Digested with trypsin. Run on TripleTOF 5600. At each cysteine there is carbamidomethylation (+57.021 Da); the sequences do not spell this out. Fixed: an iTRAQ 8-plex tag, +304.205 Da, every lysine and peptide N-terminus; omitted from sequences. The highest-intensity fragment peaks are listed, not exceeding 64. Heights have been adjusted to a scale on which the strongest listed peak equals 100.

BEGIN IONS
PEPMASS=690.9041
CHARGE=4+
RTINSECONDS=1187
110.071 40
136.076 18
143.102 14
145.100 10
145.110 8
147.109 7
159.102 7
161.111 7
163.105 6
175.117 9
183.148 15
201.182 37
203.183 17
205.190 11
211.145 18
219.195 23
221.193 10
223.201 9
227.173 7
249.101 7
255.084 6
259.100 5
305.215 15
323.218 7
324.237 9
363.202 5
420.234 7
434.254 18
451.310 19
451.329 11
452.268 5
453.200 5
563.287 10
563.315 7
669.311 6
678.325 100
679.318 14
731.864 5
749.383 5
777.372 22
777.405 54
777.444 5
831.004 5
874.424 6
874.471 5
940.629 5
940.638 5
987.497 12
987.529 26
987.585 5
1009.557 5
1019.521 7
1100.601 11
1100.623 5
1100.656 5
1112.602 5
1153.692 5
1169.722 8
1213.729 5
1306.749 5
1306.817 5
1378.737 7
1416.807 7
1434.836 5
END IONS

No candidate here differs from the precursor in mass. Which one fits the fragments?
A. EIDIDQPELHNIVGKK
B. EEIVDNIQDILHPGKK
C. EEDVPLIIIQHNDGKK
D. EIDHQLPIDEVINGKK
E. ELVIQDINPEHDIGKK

C, namely EEDVPLIIIQHNDGKK.

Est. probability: 0.99
Marked peaks:
H immonium	110.07
tag ion	305.22
b1	434.25
y1	451.31
b2	563.29
b3	678.33
b4	777.41
y9++	831.00
y3	940.64
b6	987.53
b7	1100.62
y5	1169.72
y6	1306.75
y7-H2O	1416.81
y7	1434.84